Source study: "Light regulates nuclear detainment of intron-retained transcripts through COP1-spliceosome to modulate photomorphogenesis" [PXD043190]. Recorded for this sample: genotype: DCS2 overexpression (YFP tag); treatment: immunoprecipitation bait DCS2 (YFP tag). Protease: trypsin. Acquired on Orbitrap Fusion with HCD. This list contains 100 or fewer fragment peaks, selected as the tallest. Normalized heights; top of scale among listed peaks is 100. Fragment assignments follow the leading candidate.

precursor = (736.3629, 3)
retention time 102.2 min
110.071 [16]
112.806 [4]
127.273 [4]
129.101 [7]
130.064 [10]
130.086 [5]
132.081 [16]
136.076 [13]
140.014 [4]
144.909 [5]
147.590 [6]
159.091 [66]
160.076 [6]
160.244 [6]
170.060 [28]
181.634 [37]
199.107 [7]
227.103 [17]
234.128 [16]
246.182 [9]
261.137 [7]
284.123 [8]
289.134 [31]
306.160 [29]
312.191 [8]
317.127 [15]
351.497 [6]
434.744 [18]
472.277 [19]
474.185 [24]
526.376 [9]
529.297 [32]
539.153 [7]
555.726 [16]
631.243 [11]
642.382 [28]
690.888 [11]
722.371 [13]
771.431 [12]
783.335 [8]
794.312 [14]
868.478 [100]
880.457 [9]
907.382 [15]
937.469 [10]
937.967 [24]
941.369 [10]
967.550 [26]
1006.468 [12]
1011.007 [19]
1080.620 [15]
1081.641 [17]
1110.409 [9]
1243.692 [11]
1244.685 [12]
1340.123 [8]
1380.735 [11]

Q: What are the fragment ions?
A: 246.18: y2 +VK; 472.28: y4 +PE; 529.30: y5 +G; 642.38: y6 +L; 771.43: y7 +E; 868.48: y8 +P; 434.74: y8 2+; 967.55: y9 +V; 1080.62: y10 +I; 1243.69: y11 +Y; 1380.74: y12 +H; 690.89: y12 2+; 937.47: y16 2+; 1011.01: y17 2+ +F; 129.10: y1-H2O; 130.09: y1-NH3; 474.19: b7-NH3 2+; 555.73: b8-NH3 2+; 306.16: a2; 199.11: int(PE-CO); 227.10: int(PE); 284.12: int(GPE); 110.07: immonium H; 136.08: immonium Y; 159.09: immonium W; 1244.69: y11 isotope

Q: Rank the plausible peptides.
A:
* WFDTNYHYIVPELGPEVK	secure